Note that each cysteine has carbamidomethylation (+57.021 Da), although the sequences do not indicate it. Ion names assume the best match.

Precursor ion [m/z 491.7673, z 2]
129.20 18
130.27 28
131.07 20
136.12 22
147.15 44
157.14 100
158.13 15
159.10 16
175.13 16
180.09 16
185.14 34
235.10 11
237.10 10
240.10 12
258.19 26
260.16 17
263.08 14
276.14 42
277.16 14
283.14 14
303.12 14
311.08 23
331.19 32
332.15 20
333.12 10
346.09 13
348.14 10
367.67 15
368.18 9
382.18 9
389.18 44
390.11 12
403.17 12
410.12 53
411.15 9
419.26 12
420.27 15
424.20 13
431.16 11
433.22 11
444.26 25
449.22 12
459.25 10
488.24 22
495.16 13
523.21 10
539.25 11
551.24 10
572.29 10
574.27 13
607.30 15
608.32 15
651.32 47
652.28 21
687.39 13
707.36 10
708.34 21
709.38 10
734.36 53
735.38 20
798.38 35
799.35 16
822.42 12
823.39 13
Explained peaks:
136.12 imm. Y
147.15 y1
157.14 a2
185.14 b2
276.14 y2
332.15 b3
389.18 y3
390.11 y3 isotope
488.24 y4
495.16 b4
651.32 y5
652.28 y5 isotope
707.36 b6
798.38 y6
799.35 y6 isotope
Rank 1: ALM(ox)YVIEK
Assignment confidence: 0.99
Modified residues: oxidation on M3 | Molecular formula: C45H75N9O13S | Monoisotopic mass: 981.5205 Da | Intensity explained: 38% | Bond coverage: 6 of 7 | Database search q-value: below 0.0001 | Protein match: Methyltransferase type 11 (Tery_3236, Q10ZH3)

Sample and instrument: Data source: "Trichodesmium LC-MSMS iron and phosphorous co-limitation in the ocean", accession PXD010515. The specimen is from Trichodesmium erythraeum IMS101. Experimental condition: strain: IMS101. Digestion protease: trypsin. Instrument of acquisition: Orbitrap Fusion. Fragment tolerance: 0.5 m/z.